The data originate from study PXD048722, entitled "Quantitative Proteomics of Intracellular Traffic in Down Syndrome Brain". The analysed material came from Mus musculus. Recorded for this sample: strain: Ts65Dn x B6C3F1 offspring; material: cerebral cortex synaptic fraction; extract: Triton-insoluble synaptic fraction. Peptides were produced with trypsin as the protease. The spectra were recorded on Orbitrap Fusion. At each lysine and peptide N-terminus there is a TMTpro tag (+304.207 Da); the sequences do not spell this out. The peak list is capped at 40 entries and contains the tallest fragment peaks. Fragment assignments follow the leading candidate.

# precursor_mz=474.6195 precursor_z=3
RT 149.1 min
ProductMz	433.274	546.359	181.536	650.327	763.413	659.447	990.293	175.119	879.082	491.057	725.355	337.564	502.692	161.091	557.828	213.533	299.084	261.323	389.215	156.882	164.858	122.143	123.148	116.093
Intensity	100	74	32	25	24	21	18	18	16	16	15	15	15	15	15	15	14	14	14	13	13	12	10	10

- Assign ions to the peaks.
  175.119 [y1], 433.274 [b1], 546.359 [b2], 650.327 [y5], 659.447 [b3], 763.413 [y6]

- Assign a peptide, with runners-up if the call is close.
    QILIAEFQR - 0.99

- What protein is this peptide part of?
  Histone deacetylase 4 (Hdac4, Q6NZM9), residues 86 to 94.

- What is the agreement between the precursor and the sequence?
  The m/z should be 474.6194 in theory, so the error is +0.3 ppm.

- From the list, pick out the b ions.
  b1, b2 and b3.

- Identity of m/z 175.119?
  Assignment for m/z 175.119: y1, i.e. the last residue (R), charge 1+.